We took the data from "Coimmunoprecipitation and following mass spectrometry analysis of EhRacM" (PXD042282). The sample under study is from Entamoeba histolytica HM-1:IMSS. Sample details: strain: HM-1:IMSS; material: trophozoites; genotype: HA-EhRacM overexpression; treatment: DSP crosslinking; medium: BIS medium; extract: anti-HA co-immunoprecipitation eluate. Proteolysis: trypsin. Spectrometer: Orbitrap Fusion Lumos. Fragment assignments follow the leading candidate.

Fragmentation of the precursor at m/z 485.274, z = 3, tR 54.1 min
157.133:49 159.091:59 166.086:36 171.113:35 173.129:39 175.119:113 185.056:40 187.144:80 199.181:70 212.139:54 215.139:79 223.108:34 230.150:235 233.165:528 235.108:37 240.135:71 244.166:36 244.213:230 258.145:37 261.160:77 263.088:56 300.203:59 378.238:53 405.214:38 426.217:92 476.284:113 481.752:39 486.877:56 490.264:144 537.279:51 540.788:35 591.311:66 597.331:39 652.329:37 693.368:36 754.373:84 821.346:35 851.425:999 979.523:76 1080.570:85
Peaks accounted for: y1+ 175.119; internal IT-CO 187.144; internal TK-H2O 212.139; internal IT 215.139; internal TK 230.150; a2+ 233.165; b2+ 261.160; y7++ 426.217; y4+ 476.284; y8-NH3++ 481.752; y8++ 490.264; y9++ 540.788; y5+ 591.311; y10++ 597.331; y6+ 754.373; y7+ 851.425; y8+ 979.523; y9+ 1080.570
Peptide candidates: {"FIITKPYDSTIR": "almost certain, 99%"}
Modifications: none
Intensity explained: 71%
Bond coverage: 8 of 11
Protein: Uncharacterized protein (EHI_177340, C4LY38)
Residues: 236-247
Protein's organism: Entamoeba histolytica